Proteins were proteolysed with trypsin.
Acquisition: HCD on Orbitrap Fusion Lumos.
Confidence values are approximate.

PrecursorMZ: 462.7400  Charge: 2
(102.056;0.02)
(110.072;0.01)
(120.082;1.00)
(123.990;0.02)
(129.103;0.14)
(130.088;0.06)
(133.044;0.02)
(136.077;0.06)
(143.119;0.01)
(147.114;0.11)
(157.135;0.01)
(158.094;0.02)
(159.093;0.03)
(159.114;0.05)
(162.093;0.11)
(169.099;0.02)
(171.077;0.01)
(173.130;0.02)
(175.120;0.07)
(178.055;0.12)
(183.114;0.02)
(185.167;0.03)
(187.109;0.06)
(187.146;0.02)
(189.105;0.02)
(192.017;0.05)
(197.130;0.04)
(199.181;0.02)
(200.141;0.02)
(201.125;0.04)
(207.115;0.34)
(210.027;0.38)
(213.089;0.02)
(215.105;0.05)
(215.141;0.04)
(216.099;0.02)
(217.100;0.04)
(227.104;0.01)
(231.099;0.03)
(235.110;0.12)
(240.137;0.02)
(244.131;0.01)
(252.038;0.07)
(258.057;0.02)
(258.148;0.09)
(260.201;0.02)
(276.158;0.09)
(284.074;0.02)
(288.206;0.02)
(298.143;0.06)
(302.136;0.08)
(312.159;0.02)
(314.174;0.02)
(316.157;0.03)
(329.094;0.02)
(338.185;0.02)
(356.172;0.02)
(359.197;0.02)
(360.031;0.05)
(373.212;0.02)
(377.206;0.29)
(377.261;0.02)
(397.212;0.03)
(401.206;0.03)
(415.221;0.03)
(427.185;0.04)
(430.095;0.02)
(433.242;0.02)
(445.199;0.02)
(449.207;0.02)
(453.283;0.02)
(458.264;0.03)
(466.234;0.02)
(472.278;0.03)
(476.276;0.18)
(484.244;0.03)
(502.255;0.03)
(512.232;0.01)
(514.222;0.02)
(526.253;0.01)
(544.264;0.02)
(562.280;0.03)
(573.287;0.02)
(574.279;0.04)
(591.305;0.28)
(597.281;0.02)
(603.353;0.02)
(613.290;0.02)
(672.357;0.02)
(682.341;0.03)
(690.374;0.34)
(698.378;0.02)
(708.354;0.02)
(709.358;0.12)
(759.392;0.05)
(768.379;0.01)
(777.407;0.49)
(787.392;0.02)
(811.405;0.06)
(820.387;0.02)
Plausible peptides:
1. FSVDVTEK - 99%
Chemical formula: C41H65N9O15
Share of listed intensity explained: 65%
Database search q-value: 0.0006
Observed mass: 923.465 Da
Order not fixed by the main ion series: none
Peaks accounted for:
102.056 immonium E
120.082 immonium F
129.103 y1-H2O
130.088 y1-NH3
147.114 y1
159.114 internal SV-CO
169.099 internal SV-H2O
173.130 internal VT-CO
183.114 internal VT-H2O
187.109 internal SV
201.125 internal VT
207.115 a2
213.089 internal TE-H2O
215.105 internal VD
217.100 b2-H2O
231.099 internal TE
235.110 b2
258.148 y2-H2O
276.158 y2
302.136 internal SVD
314.174 internal VDV
359.197 y3-H2O
377.206 y3
401.206 internal SVDV
415.221 internal VDVT
445.199 internal DVTE
449.207 b4
458.264 y4-H2O
476.276 y4
574.279 y5-NH3
591.305 y5
672.357 y6-H2O
690.374 y6
759.392 y7-H2O
777.407 y7